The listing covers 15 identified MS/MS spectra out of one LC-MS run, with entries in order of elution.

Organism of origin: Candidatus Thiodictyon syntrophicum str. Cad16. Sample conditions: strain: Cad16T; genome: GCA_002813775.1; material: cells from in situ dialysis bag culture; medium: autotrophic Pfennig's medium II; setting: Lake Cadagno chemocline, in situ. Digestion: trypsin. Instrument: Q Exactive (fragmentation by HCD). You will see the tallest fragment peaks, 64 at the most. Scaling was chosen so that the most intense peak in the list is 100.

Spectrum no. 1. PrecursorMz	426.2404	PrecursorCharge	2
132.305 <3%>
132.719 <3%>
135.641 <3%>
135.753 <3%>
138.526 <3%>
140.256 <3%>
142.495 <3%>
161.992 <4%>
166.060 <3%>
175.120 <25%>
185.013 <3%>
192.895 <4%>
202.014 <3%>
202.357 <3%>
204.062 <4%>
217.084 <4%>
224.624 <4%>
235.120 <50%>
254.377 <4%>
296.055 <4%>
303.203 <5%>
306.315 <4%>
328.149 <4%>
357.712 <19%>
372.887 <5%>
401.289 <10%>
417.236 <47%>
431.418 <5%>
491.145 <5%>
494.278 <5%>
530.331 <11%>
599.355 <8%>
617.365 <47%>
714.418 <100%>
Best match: HPSEILR
Confidence in the match: 0.99
Modified residues: none; Precursor mass error: +0.2 ppm; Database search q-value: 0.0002; Order taken from the database: none
Peak labels: 175.120 (y1); 401.289 (y3); 530.331 (y4); 617.365 (y5); 714.418 (y6); 357.712 (y6(2+)); 235.120 (b2); 599.355 (y5-H2O); 417.236 (prec-H2O(2+)); 217.084 (int(SE))

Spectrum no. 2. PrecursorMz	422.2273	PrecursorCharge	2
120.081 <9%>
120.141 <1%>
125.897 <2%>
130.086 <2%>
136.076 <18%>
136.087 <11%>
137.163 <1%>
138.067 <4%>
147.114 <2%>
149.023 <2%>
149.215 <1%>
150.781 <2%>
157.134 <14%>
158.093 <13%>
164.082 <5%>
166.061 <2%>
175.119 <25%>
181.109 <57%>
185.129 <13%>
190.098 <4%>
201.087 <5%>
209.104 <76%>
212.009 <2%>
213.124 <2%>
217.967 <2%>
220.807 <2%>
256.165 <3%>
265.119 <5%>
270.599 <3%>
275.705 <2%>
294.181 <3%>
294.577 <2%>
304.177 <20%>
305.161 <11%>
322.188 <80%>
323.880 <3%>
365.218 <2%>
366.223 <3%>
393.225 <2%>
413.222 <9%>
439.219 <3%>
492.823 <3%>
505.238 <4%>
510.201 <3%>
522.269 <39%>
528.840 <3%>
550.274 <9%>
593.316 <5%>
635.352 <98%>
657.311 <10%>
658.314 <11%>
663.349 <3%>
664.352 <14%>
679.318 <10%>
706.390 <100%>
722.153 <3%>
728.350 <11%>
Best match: HALAEFR
Confidence in the match: 0.99
Modified residues: none; Precursor mass error: +0.2 ppm; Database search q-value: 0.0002; Order taken from the database: none
Peak labels: 175.119 (y1); 635.352 (y5); 706.390 (y6); 209.104 (b2); 322.188 (b3); 393.225 (b4); 522.269 (b5); 158.093 (y1-NH3); 305.161 (y2-NH3); 505.238 (y4-NH3); 304.177 (b3-H2O); 181.109 (a2); 413.222 (prec-H2O(2+)); 157.134 (int(AL-CO)); 185.129 (int(AL)); 201.087 (int(AE)); 256.165 (int(ALA)); 120.081 (imm F)

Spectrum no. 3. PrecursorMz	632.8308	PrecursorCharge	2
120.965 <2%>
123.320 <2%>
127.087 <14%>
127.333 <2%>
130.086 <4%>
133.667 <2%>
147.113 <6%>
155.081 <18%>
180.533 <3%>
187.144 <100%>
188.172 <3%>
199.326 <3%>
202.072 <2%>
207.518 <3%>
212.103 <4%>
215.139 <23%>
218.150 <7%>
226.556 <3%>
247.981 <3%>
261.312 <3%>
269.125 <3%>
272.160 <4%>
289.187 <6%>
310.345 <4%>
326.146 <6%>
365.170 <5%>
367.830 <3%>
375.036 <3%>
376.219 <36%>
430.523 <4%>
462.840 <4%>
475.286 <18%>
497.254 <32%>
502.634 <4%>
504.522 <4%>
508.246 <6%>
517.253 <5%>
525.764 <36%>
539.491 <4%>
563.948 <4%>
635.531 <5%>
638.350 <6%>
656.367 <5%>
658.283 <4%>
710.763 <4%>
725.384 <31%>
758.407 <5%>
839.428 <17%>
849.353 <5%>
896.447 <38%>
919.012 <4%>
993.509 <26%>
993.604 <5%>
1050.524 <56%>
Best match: TLGPGNSYVSAAK
Confidence in the match: 0.99
Modified residues: none; Precursor mass error: +0.9 ppm; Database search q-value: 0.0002; Order taken from the database: T1-L2
Peak labels: 147.113 (y1); 218.150 (y2); 289.187 (y3); 376.219 (y4); 475.286 (y5); 638.350 (y6); 725.384 (y7); 839.428 (y8); 896.447 (y9); 993.509 (y10); 497.254 (y10(2+)); 1050.524 (y11); 525.764 (y11(2+)); 215.139 (b2); 272.160 (b3); 130.086 (y1-NH3); 517.253 (y11-NH3(2+)); 187.144 (a2); 127.087 (int(GP-CO)); 155.081 (int(GP)); 212.103 (int(GPG)); 269.125 (int(PGN)); 326.146 (int(GPGN))

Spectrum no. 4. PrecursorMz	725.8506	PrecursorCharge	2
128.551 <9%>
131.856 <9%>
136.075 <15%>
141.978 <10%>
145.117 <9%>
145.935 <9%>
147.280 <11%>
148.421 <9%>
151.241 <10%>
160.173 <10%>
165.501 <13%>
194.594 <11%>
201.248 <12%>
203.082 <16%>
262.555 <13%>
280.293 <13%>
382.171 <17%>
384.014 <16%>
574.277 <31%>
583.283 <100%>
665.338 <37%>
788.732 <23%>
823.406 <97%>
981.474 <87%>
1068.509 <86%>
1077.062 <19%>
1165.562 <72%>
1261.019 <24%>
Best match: GDLPSGTGTGSAGAFR
Confidence in the match: 0.90
Modified residues: none; Precursor mass error: +1.3 ppm; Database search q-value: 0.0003; Order taken from the database: G1-L3, G6-T7, G8-T9, G10-R16
Peak labels: 665.338 (y7); 823.406 (y9); 981.474 (y11); 1068.509 (y12); 1165.562 (y13); 583.283 (y13(2+)); 574.277 (y13-H2O(2+))

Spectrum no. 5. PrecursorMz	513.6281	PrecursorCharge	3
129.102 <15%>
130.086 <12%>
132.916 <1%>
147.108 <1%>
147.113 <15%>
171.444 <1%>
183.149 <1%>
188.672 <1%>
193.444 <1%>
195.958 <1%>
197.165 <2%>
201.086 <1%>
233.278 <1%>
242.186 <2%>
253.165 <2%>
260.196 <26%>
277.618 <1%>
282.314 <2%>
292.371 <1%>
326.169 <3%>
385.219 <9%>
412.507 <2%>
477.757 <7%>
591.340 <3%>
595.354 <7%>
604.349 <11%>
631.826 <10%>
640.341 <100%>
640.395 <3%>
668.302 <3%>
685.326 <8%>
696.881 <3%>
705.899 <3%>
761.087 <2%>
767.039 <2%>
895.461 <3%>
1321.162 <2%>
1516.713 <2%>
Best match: RLDNGELRPLDLK
Confidence in the match: 0.90
Modified residues: none; Precursor mass error: +3.1 ppm; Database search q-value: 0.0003; Order taken from the database: R1-D3, N4-E6, L7-R8, P9-D11
Peak labels: 147.113 (y1); 260.196 (y2); 385.219 (b3); 685.326 (b6); 477.757 (b8(2+)); 640.341 (b11(2+)); 696.881 (b12(2+)); 129.102 (y1-H2O); 130.086 (y1-NH3); 242.186 (y2-H2O); 253.165 (b2-NH3); 668.302 (b6-NH3); 631.826 (b11-NH3(2+)); 326.169 (int(PLD))

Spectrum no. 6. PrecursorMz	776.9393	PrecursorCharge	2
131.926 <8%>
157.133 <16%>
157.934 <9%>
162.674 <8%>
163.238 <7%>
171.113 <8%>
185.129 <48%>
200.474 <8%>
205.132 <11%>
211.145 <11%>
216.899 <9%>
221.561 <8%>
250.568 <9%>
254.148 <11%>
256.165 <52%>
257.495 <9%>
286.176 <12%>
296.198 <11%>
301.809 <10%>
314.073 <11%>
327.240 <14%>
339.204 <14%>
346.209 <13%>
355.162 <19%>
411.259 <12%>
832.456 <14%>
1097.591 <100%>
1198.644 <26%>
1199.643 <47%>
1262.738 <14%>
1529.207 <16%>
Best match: LAAVTPEQVQAVAQK
Confidence in the match: 0.90
Modified residues: none; Precursor mass error: +1.3 ppm; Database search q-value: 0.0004; Order taken from the database: L1-A2, P6-V12, A13-K15
Peak labels: 346.209 (y3); 1097.591 (y10); 1198.644 (y11); 185.129 (b2); 256.165 (b3); 157.133 (a2); 171.113 (int(AV)); 355.162 (int(PEQ))

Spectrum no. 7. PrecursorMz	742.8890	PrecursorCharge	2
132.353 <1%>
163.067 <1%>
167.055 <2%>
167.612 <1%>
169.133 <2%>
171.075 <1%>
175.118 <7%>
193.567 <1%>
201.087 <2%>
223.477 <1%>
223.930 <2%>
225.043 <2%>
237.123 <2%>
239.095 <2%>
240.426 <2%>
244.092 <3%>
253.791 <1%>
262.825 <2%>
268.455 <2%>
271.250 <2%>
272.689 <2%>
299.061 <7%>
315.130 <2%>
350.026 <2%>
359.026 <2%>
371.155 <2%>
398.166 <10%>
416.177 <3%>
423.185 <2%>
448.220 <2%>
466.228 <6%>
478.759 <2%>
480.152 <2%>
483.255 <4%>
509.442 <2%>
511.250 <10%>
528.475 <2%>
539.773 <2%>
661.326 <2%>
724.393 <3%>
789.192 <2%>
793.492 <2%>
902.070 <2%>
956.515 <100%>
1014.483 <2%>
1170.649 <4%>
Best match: GGEATIPVVSVNADR
Confidence in the match: 0.90
Modified residues: none; Precursor mass error: +0.3 ppm; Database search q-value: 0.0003; Order taken from the database: G1-E3, P7-V9, S10-D14
Peak labels: 175.118 (y1); 661.326 (y6); 956.515 (y9); 478.759 (y9(2+)); 1170.649 (y11); 244.092 (b3); 315.130 (b4); 416.177 (b5); 398.166 (b5-H2O); 511.250 (b6-H2O); 201.087 (int(EA))

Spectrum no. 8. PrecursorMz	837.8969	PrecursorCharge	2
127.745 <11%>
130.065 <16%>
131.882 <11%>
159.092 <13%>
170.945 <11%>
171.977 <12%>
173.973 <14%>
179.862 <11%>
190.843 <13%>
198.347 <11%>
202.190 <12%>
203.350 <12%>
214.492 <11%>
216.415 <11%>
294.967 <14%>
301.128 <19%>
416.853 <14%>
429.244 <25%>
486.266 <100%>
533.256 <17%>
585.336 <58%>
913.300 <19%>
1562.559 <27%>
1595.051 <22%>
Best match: GWGMDTSNAAVVGPANK
Confidence in the match: 0.90
Modified residues: none; Precursor mass error: -2.3 ppm; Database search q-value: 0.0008; Order taken from the database: G1-G3, M4-V11, P14-K17
Peak labels: 429.244 (y4); 486.266 (y5); 585.336 (y6); 301.128 (b3); 159.092 (imm W)

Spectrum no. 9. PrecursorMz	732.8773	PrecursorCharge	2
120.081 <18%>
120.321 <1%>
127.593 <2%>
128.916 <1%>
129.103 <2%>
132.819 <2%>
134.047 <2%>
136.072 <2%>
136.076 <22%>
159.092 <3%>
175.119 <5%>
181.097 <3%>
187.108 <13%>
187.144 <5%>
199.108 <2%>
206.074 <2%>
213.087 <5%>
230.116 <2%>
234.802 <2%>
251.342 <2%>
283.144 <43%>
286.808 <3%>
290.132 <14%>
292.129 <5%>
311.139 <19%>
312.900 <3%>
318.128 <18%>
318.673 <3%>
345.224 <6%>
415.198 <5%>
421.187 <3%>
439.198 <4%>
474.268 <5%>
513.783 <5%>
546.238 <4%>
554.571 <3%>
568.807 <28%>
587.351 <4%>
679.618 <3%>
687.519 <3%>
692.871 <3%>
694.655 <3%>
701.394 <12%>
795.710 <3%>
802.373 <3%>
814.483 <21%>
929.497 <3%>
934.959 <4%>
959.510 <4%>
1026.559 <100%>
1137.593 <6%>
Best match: FYQPDINIEGLR
Confidence in the match: 0.99
Modified residues: none; Precursor mass error: -0.6 ppm; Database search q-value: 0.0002; Order taken from the database: F1-Y2, G10-L11
Peak labels: 175.119 (y1); 345.224 (y3); 474.268 (y4); 587.351 (y5); 701.394 (y6); 814.483 (y7); 929.497 (y8); 1026.559 (y9); 513.783 (y9(2+)); 311.139 (b2); 439.198 (b3); 1137.593 (y10-NH3); 568.807 (y10-H2O(2+)); 421.187 (b3-H2O); 283.144 (a2); 213.087 (int(PD)); 292.129 (int(YQ)); 120.081 (imm F); 136.076 (imm Y)

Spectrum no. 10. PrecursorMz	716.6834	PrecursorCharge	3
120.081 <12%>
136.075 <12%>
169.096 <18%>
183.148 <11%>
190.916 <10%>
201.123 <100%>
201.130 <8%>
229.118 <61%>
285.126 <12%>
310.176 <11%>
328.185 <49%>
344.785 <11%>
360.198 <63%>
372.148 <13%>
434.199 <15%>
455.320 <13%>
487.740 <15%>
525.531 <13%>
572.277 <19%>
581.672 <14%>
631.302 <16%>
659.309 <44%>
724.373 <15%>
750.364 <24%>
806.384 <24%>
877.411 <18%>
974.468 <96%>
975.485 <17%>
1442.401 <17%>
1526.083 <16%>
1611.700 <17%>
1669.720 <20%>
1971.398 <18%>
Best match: DLVASYPGINGSPAFSPDGQR
Confidence in the match: 0.90
Modified residues: none; Precursor mass error: +0.0 ppm; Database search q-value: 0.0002; Order taken from the database: D1-L2, A4-Y6, P7-S12, P17-D18, G19-R21
Peak labels: 360.198 (y3); 572.277 (y5); 659.309 (y6); 806.384 (y7); 877.411 (y8); 974.468 (y9); 487.740 (y9(2+)); 750.364 (y15(2+)); 229.118 (b2); 328.185 (b3); 310.176 (b3-H2O); 631.302 (b6-H2O); 201.123 (a2); 169.096 (int(PA)); 120.081 (imm F); 136.075 (imm Y)

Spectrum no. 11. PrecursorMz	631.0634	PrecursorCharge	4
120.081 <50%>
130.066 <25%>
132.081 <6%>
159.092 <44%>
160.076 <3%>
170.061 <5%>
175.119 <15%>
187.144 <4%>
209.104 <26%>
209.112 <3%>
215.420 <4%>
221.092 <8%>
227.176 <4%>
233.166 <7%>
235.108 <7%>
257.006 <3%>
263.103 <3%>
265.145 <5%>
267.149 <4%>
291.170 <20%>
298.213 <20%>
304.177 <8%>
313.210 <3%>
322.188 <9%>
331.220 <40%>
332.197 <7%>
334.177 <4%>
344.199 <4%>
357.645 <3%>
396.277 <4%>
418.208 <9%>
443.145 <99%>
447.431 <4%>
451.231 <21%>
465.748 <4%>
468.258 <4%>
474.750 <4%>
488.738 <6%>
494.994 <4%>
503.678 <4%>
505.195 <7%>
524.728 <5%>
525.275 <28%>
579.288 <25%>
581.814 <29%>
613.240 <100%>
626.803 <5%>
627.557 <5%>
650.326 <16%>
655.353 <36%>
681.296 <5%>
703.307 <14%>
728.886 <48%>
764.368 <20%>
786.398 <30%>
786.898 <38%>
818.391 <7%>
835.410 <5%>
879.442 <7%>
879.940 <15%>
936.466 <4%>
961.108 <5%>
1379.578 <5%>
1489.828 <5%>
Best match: HAIEQANWDFFLTLPEYDRR
Confidence in the match: 0.99
Modified residues: none; Precursor mass error: +2.3 ppm; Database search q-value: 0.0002; Order taken from the database: H1-A2, P15-D18
Peak labels: 175.119 (y1); 331.220 (y2); 835.410 (y6); 418.208 (y6(2+)); 474.750 (y7(2+)); 525.275 (y8(2+)); 581.814 (y9(2+)); 655.353 (y10(2+)); 728.886 (y11(2+)); 786.398 (y12(2+)); 879.442 (y13(2+)); 936.466 (y14(2+)); 209.104 (b2); 322.188 (b3); 451.231 (b4); 579.288 (b5); 650.326 (b6); 764.368 (b7); 313.210 (y2-H2O); 818.391 (y6-NH3); 465.748 (y7-H2O(2+)); 304.177 (b3-H2O); 524.728 (b9-NH3(2+)); 626.803 (prec-NH3(4+)); 235.108 (int(DF-CO)); 263.103 (int(DF)); 505.195 (int(PEYD)); 120.081 (imm F); 159.092 (imm W); 786.898 (y12(2+) iso1); 879.940 (y13(2+) iso1)

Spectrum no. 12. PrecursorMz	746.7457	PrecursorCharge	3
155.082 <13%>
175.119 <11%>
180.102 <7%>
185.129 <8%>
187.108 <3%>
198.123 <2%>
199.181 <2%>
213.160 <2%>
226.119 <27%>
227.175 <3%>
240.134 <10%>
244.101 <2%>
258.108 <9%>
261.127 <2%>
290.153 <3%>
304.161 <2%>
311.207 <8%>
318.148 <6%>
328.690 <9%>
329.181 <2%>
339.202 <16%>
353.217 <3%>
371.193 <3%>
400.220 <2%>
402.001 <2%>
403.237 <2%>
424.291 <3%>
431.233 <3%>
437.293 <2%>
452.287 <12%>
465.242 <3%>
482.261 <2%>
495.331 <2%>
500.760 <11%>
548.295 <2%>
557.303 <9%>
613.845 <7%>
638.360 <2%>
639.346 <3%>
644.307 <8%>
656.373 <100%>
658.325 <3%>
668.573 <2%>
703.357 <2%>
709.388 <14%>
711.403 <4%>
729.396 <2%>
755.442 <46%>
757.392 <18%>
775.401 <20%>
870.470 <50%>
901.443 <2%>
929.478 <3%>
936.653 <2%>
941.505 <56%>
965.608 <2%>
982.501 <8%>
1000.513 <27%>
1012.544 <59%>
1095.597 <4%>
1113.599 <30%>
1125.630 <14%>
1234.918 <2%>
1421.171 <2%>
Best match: LM[+15.9949]GLSGTVPGALLAADVPAALER
Confidence in the match: 0.99
Modified residues: oxidation on M2; Precursor mass error: +2.8 ppm; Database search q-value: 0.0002; Order taken from the database: L1-M2, S5-V8, P9-G10, P18-L21
Peak labels: 175.119 (y1); 304.161 (y2); 656.373 (y6); 328.690 (y6(2+)); 755.442 (y7); 870.470 (y8); 941.505 (y9); 1012.544 (y10); 1125.630 (y11); 261.127 (b2); 318.148 (b3); 431.233 (b4); 775.401 (b8); 929.478 (b10); 1000.513 (b11); 1113.599 (b12); 400.220 (y3-NH3); 638.360 (y6-H2O); 639.346 (y6-NH3); 658.325 (b7-H2O); 711.403 (b8-CH4SO); 757.392 (b8-H2O); 982.501 (b11-H2O); 1095.597 (b12-H2O); 290.153 (a3); 403.237 (a4); 155.082 (int(PG)); 185.129 (int(AL)); 199.181 (int(LL-CO)); 226.119 (int(PGA)); 227.175 (int(LL)); 240.134 (int(PAA)); 258.108 (int(AAD)); 339.202 (int(PGAL)); 353.217 (int(PAAL)); 371.193 (int(LAAD)); 452.287 (int(PGALL)); 482.261 (int(PAALE))

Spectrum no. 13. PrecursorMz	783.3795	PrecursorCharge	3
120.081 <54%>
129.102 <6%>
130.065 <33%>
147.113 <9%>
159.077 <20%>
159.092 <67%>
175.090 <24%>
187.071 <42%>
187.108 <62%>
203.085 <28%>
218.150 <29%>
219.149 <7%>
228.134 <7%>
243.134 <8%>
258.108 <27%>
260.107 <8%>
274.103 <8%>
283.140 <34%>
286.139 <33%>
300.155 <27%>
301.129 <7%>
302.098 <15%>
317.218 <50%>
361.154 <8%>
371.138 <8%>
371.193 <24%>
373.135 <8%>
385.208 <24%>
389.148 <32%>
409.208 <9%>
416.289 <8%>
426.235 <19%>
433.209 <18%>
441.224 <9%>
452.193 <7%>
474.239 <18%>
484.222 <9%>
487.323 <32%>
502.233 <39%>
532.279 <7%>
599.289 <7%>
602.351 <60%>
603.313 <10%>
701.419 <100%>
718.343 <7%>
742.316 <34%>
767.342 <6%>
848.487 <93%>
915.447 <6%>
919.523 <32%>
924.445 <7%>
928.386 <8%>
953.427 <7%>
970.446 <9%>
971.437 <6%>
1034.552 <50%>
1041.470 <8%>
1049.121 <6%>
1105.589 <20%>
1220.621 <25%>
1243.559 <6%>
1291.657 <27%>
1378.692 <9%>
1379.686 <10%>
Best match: MAGELPANWSADADAFVDAVVAK
Confidence in the match: 0.99
Modified residues: none; Precursor mass error: +0.5 ppm; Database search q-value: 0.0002; Order taken from the database: M1-A2, A7-W9
Peak labels: 147.113 (y1); 218.150 (y2); 317.218 (y3); 416.289 (y4); 487.323 (y5); 602.351 (y6); 701.419 (y7); 848.487 (y8); 919.523 (y9); 1034.552 (y10); 1105.589 (y11); 1220.621 (y12); 1291.657 (y13); 1378.692 (y14); 203.085 (b2); 260.107 (b3); 389.148 (b4); 502.233 (b5); 599.289 (b6); 970.446 (b9); 129.102 (y1-H2O); 915.447 (y18-NH3(2+)); 371.138 (b4-H2O); 484.222 (b5-H2O); 767.342 (b8-NH3); 953.427 (b9-NH3); 175.090 (a2); 361.154 (a4); 474.239 (a5); 159.077 (int(SA)); 187.071 (int(GE)); 243.134 (int(EL)); 258.108 (int(AGE)); 274.103 (int(SAD)); 283.140 (int(PAN)); 286.139 (int(VDA)); 300.155 (int(GEL)); 301.129 (int(NW)); 302.098 (int(DAD)); 371.193 (int(AGEL)); 373.135 (int(ADAD)); 385.208 (int(VDAV)); 433.209 (int(DAFV)); 120.081 (imm F); 159.092 (imm W); 1379.686 (y14 iso1)

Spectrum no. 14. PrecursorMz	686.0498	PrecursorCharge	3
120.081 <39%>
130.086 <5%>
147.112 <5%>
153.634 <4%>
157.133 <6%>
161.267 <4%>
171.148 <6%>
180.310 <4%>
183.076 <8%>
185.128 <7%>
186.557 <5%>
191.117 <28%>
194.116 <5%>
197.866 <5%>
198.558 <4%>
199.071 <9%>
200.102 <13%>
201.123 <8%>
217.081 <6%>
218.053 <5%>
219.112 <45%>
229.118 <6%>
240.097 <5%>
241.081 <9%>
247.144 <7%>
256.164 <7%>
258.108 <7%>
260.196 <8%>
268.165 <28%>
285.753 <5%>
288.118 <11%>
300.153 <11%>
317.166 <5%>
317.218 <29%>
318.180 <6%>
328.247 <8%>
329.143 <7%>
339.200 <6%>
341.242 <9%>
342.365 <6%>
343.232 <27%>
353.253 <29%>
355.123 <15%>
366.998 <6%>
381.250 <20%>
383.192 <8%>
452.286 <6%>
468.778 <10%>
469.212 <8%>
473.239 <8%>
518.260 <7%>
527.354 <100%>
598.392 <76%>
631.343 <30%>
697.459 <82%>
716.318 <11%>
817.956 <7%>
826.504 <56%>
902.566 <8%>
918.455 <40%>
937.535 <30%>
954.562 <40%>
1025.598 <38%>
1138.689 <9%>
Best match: FAVEALSEALAQEVAPLGIK
Confidence in the match: 0.99
Modified residues: none; Precursor mass error: +1.1 ppm; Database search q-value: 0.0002; Order taken from the database: F1-A2, E4-A5, S7-A9, P16-L17
Peak labels: 147.112 (y1); 260.196 (y2); 317.218 (y3); 527.354 (y5); 598.392 (y6); 697.459 (y7); 826.504 (y8); 954.562 (y9); 1025.598 (y10); 1138.689 (y11); 219.112 (b2); 318.180 (b3); 518.260 (b5); 631.343 (b6); 918.455 (b9); 130.086 (y1-NH3); 937.535 (y9-NH3); 468.778 (y9-H2O(2+)); 191.117 (a2); 157.133 (int(AL-CO)); 185.128 (int(AL)); 199.071 (int(SE-H2O)); 200.102 (int(AQ)); 201.123 (int(LS)); 217.081 (int(SE)); 229.118 (int(VE)); 240.097 (int(QE-H2O)); 256.164 (int(ALA)); 258.108 (int(QE)); 268.165 (int(VAP)); 288.118 (int(SEA)); 300.153 (int(AVE)); 329.143 (int(AQE)); 339.200 (int(APLG)); 381.250 (int(VAPL)); 120.081 (imm F)

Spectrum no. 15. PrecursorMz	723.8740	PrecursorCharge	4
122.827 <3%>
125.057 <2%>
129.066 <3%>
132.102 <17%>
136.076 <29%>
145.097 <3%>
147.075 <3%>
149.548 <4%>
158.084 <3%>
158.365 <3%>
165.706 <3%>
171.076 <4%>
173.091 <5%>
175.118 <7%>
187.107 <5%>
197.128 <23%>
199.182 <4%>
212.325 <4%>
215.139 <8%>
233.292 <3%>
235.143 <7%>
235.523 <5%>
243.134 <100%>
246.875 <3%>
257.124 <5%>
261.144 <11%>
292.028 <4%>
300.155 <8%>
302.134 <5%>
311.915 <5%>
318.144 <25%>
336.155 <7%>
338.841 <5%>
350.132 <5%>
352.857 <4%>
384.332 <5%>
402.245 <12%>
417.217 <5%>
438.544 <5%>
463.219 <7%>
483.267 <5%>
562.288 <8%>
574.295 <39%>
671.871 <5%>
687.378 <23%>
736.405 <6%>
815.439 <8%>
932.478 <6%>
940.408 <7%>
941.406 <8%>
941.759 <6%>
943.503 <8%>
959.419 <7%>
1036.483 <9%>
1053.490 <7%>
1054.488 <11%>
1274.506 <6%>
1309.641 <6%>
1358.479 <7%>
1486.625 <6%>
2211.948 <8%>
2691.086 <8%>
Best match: VYDALIIESM[+15.9949]DLTLEVQQQLGDGVAR
Confidence in the match: 0.90
Modified residues: oxidation on M10; Precursor mass error: +2.9 ppm; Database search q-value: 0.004; Order taken from the database: V1-L5, I6-Q17, G21-D22, G23-A25
Peak labels: 175.118 (y1); 402.245 (y4); 574.295 (y6); 687.378 (y7); 815.439 (y8); 943.503 (y9); 562.288 (b5); 235.143 (a2); 300.155 (int(DAL)); 350.132 (int(YDA)); 463.219 (int(YDAL)); 136.076 (imm Y)